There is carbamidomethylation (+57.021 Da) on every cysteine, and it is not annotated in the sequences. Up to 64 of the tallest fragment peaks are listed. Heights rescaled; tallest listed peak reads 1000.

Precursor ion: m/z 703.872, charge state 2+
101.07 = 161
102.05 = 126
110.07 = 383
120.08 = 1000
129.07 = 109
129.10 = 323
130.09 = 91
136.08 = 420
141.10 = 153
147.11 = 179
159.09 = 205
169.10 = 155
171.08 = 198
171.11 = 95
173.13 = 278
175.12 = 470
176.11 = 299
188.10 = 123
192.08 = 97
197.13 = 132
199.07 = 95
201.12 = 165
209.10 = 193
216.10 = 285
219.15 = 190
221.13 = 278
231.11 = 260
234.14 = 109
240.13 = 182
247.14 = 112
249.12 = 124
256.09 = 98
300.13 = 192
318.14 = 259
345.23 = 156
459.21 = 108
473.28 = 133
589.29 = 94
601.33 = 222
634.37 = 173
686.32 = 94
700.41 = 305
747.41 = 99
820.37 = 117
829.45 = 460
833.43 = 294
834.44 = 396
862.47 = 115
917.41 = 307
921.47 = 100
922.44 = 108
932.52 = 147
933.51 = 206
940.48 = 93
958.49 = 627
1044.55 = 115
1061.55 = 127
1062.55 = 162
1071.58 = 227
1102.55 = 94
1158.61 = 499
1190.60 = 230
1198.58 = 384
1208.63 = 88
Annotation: 101.07: Q immonium | 102.05: E immonium | 120.08: F immonium | 175.12: y1 | 221.13: a2 | 231.11: b2-H2O | 249.12: b2 | 318.14: b3-H2O | 459.21: int SLEE | 473.28: y4 | 700.41: y6 | 829.45: y7 | 940.48: y8-H2O | 958.49: y8 | 1071.58: y9 | 1158.61: y10
ID: FTSLEEVQNAIR 90%
PTMs: none
Share of listed intensity explained: 37%
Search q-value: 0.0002
Measured neutral mass: 1405.729 Da
Stretches of unproven order: F1-T2, V7-Q8, N9-I11

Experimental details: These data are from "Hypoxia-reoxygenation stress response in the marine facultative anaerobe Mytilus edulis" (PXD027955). Material from Mytilus edulis was analysed. The study tests how isolated mitochondria of the blue mussel respond to acute hypoxia-reoxygenation stress (10 min anoxia then 15 min reoxygenation) compared with normoxic controls. Enriched mitochondrial phosphoproteins were analysed by label-free LC-MS/MS in five biological replicates per condition. Conditions of this sample: material: digestive gland mitochondria; extract: phosphoprotein enrichment; treatment: hypoxia-reoxygenation (10 min anoxia, 15 min reoxygenation). For digestion, trypsin was used. Data were collected on Q Exactive.